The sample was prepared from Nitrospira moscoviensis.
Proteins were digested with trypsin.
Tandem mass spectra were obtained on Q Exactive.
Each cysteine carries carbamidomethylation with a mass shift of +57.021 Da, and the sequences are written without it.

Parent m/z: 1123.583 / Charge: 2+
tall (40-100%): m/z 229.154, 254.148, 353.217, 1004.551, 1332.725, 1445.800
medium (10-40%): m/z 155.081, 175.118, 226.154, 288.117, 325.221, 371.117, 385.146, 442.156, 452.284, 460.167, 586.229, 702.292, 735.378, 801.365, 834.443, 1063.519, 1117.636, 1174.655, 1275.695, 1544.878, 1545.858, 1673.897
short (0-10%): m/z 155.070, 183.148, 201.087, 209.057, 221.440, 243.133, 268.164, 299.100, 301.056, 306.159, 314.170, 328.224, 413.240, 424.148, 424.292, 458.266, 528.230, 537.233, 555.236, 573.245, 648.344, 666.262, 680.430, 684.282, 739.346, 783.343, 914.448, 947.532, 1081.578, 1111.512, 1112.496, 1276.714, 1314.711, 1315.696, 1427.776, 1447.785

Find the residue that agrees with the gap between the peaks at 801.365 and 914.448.
The two peaks differ by 113.083; this matches leucine or isoleucine (L/I), residue mass 113.084.

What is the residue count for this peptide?
Peptide length = 22 residues.

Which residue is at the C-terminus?
R = arginine.

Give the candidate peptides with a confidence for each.
DGSEALEVLGTGIGLVSTQIMR
ID confidence: firm, 99%

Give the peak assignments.
y13 1332.725
y14 1445.800
y9 1004.551
y11 1174.655
y12 1275.695
y15 1544.878
y6 735.378
b7 702.292
b8 801.365
y16 1673.897
b5-H2O 442.156
y1 175.118
b5 460.167
y7 834.443
b4-H2O 371.117
y10 1117.636
int. SEA 288.117
b6-H2O 555.236
int. LE 243.133
y13-H2O 1314.711
b6 573.245
y13-NH3 1315.696
b12-H2O 1111.512
y2 306.159
y8 947.532
b7-H2O 684.282
y14-H2O 1427.776
y5 648.344
int. EA 201.087
b9 914.448
int. ALEV 413.240
b8-H2O 783.343
int. EAL 314.170

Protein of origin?
Glycosyltransferase 2-like domain-containing protein (NITMOv2_3499, A0A0K2GG19), residues 146 to 167.

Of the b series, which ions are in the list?
b5, b6, b7, b8 and b9.

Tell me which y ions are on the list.
y1, y2, y5, y6, y7, y8, y9, y10, y11, y12, y13, y14, y15 and y16.